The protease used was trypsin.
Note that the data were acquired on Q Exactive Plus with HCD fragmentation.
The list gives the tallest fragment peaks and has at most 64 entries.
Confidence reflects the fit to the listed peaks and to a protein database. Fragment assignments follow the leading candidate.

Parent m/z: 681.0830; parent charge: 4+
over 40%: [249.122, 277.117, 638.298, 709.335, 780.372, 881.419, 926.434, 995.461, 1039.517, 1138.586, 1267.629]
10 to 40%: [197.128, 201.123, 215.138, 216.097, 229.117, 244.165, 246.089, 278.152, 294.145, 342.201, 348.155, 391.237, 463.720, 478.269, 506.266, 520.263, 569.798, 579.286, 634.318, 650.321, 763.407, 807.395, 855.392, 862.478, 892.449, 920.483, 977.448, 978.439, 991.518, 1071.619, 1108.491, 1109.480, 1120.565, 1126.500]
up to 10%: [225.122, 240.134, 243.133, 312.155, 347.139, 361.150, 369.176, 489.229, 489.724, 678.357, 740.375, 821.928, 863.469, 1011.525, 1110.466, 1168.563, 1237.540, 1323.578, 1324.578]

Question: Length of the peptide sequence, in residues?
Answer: It has 26 residues.

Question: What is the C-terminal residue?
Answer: Lysine (K)

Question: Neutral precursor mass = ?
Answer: In daltons, 2720.303, from (m/z − 1.00728) × 4.

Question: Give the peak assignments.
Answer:
  201.123 int. LS
  215.138 int. EL-28
  216.097 int. NT
  225.122 int. EL-18
  229.117 int. VE
  243.133 int. EL
  246.089 int. MN
  249.122 a2
  277.117 b2
  278.152 y2
  342.201 int. LVE
  347.139 int. MNT
  348.155 b3
  361.150 int. C(cam)SL
  391.237 y3
  463.720 b9^2+
  478.269 y4
  489.229 y9-18^2+
  489.724 y9-17^2+
  520.263 b10^2+
  569.798 b11^2+
  634.318 b12^2+
  638.298 y5
  709.335 y6
  740.375 b7
  780.372 y7
  855.392 b8
  881.419 y8
  926.434 b9
  977.448 y9-18
  978.439 y9-17
  995.461 y9
  1011.525 a10
  1039.517 b10
  1108.491 y10-18
  1109.480 y10-17
  1120.565 b11-18
  1126.500 y10
  1138.586 b11
  1237.540 y12-17
  1267.629 b12
  1323.578 y13-18
  1324.578 y13-18 isotope

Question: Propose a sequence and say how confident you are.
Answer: FEALAAHDALVELSGAMNTAAC(cam)SLMK, confident, 99%